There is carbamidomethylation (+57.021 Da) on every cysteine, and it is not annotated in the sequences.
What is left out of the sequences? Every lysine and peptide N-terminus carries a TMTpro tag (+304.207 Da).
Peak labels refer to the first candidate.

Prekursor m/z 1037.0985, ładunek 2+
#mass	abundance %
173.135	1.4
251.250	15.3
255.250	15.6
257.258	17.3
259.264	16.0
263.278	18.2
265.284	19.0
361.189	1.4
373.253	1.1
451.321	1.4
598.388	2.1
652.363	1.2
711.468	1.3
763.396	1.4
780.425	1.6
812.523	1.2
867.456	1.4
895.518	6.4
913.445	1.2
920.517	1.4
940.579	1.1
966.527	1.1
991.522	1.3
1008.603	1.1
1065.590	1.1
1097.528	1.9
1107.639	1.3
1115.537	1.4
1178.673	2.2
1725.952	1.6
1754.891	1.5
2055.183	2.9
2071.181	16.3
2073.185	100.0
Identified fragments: y1 +K at 451.321; y5 at 895.518; y6 +L at 1008.603; b3 +EAF at 652.363; b4 +Q at 780.425; b5 +S at 867.456; b6 +V at 966.527; b7 +V at 1065.590; b8 +L at 1178.673; b4-NH3 at 763.396; parent at 2073.185
Ranked matches:
1. EAFQSVVLPAFEK	fairly high, 90%
Chemical formula: C85[13C]14H155N17[15N]4O26 | Explained intensity: 46% | Bonds covered: 7 of 12 | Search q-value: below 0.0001 | Observed mass: 2072.182 Da | Order not fixed by the main ion series: E1-F3, P9-E12

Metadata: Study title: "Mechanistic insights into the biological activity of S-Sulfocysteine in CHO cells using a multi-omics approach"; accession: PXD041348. Sampled organism(s): Cricetulus griseus. The sample: run type: fraction series; strain: CHO-K1 GS; material: cells; extract: tryptic peptides, high pH reversed-phase fraction; fraction: fraction 3. The digesting enzyme was trypsin. Spectrometer: timsTOF Pro.